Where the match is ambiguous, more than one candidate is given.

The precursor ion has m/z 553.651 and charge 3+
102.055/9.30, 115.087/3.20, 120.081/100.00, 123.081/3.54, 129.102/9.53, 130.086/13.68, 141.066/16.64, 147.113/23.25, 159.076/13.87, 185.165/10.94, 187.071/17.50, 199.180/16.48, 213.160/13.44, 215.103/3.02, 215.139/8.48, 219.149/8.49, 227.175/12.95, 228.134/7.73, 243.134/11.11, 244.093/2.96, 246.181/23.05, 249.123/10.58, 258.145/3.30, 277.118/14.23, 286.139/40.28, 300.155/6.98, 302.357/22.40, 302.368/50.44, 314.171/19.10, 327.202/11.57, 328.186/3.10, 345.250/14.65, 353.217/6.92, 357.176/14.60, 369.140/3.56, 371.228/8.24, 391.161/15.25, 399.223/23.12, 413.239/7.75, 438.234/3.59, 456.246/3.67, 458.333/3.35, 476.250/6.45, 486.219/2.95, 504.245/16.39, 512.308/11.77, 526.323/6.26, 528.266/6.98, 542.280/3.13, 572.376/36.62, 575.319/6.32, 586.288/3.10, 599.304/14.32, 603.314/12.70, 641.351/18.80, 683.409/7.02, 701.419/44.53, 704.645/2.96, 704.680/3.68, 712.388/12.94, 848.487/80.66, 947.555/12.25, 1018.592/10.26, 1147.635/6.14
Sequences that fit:
1) ADVIIEAVFENLVVK, 99%
Modified residues: none
Formula: C77H127N17O23
From protein: enoyl-CoA hydratase (JBJ86_02880, A0AAN5PHH2)
Taxon: Legionella pneumophila
Neutral mass: 1657.931 Da
Order taken from the database: A1-D2
Identified fragments:
mz,ion
120.081,immonium F
848.487,y7
701.419,y6
286.139,b3
572.376,y5
147.113,y1
399.223,b4
246.181,y2
314.171,int(IEA)
641.351,b6
187.071,b2
199.180,int(II-CO)
504.245,int(FENL)
391.161,int(FEN)
345.250,y3
357.176,int(ENL)
277.118,int(FE)
159.076,a2
130.086,y1-NH3
213.160,int(VI)
227.175,int(II)
712.388,b7
947.555,y8
512.308,b5
327.202,int(NLV)
243.134,int(IE)
185.165,int(VI-CO)
249.123,int(FE-CO)
1018.592,y9
129.102,y1-H2O
102.055,immonium E
215.139,int(IE-CO)
371.228,a4
413.239,int(IEAV)
228.134,int(NL)
683.409,y6-H2O
300.155,int(EAV)
1147.635,y10
456.246,int(ENLV)
458.333,y4
258.145,a3
328.186,int(DVI)
215.103,int(DV)
244.093,int(EN)

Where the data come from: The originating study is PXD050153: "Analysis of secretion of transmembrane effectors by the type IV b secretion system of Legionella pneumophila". Species sampled: Legionella pneumophila. Enzyme used for proteolysis: trypsin. MS instrument: Q Exactive | fragmentation: HCD.